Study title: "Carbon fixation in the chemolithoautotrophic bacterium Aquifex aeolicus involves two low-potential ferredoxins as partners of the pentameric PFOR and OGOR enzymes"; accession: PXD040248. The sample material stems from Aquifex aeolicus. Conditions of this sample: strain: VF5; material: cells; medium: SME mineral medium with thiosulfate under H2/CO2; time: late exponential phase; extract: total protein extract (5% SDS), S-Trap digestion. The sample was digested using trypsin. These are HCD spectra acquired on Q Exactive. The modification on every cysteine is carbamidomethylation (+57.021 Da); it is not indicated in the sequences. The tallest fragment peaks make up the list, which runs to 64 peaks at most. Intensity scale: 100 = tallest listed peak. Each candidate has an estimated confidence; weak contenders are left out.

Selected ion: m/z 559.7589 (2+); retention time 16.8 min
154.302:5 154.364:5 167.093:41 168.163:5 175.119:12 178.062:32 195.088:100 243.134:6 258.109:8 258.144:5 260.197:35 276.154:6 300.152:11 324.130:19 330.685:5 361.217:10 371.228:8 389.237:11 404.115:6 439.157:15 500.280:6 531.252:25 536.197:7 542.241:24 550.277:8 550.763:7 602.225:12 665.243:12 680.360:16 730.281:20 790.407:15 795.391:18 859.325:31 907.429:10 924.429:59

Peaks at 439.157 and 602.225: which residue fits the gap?
Gap of 163.068 observed, consistent with residue mass 163.063 for tyrosine (Y).

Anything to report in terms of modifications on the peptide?
No, nothing to report.

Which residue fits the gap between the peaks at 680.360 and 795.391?
A residue mass of 115.027, that of aspartate (D), matches the observed gap of 115.031.

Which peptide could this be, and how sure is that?
GHEDYQEIK (99%)

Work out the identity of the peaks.
167.093: a2 | 195.088: b2 | 243.134: int. EI | 258.109: int. QE | 260.197: y2 | 324.130: b3 | 371.228: y3-H2O | 389.237: y3 | 439.157: b4 | 500.280: y4-NH3 | 531.252: y8^2 | 536.197: int. EDYQ | 550.763: parent-H2O^2 | 602.225: b5 | 680.360: y5 | 730.281: b6 | 795.391: y6 | 859.325: b7 | 924.429: y7

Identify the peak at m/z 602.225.
m/z 602.225 = b5; the first 5 residues (GHEDY), charge 1+.

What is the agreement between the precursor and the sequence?
By calculation the m/z is 559.7593, which means an error of -0.7 ppm.